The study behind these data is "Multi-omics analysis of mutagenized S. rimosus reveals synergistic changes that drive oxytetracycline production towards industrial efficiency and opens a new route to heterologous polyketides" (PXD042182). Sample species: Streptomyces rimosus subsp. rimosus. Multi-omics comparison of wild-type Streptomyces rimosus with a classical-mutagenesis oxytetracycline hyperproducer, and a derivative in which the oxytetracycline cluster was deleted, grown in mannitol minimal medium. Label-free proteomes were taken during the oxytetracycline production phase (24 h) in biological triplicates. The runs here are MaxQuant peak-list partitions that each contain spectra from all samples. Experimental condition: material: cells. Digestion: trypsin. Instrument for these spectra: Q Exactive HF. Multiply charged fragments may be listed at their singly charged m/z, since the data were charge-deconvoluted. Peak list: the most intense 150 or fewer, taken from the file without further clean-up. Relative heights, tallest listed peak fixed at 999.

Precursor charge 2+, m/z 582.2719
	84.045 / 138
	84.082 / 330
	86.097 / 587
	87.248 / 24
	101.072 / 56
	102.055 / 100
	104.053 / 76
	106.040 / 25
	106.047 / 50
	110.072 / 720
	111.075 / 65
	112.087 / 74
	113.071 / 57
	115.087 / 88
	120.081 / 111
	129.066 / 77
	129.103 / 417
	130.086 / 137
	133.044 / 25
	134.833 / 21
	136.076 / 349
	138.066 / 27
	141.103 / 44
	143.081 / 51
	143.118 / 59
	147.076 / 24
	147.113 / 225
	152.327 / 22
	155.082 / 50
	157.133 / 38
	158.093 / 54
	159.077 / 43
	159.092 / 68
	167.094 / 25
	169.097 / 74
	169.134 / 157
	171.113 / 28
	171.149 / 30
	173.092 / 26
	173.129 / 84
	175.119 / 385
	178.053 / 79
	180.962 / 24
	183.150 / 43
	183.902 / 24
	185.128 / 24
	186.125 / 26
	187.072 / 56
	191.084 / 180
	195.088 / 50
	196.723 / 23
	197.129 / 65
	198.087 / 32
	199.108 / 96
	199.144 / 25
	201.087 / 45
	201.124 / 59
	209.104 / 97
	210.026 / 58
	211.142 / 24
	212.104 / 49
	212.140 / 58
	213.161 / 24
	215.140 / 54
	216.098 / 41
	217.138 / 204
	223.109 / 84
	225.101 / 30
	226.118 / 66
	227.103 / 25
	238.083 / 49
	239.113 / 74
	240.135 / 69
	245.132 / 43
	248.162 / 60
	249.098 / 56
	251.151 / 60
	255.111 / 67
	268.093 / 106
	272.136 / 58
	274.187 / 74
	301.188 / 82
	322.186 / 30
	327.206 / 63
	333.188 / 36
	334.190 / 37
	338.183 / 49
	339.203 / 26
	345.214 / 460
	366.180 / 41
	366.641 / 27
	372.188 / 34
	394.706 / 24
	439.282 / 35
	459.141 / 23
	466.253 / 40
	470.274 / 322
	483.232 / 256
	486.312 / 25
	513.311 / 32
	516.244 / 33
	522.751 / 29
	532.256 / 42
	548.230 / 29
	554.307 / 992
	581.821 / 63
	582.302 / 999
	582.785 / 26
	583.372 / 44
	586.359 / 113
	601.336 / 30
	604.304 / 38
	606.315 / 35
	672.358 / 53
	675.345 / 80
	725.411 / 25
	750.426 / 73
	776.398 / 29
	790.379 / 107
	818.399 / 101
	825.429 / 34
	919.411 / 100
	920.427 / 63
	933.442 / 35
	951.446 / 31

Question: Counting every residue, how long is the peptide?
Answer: 11 amino acid residues.

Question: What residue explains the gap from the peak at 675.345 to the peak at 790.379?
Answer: Between the peaks lies a gap of 115.034, matching aspartate (D), for which the residue mass is 115.027.

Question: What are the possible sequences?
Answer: LMEDAGVDASR (0.98)

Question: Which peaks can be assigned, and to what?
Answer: 84.045 (imm(E-H2O)), 86.097 (imm(L/I)), 102.055 (imm(E)), 104.053 (imm(M)), 112.087 (imm(R-NH3)), 158.093 (y1-NH3), 175.119 (y1), 217.138 (a2), 245.132 (b2), 333.188 (y3), 604.304 (y6), 675.345 (y7), 790.379 (y8), 919.411 (y9)

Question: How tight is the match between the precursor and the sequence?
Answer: From the calculated m/z, 582.2717, an error of +0.4 ppm follows.

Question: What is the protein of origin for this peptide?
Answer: ATP-dependent RNA helicase RhlE (rhlE2, A0ABY3Z2W5), residues 405 to 415.

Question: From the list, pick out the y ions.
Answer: y1, y3, y6, y7, y8 and y9.

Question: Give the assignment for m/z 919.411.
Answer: m/z 919.411 represents y9, namely the last 9 residues (EDAGVDASR), charge 1+.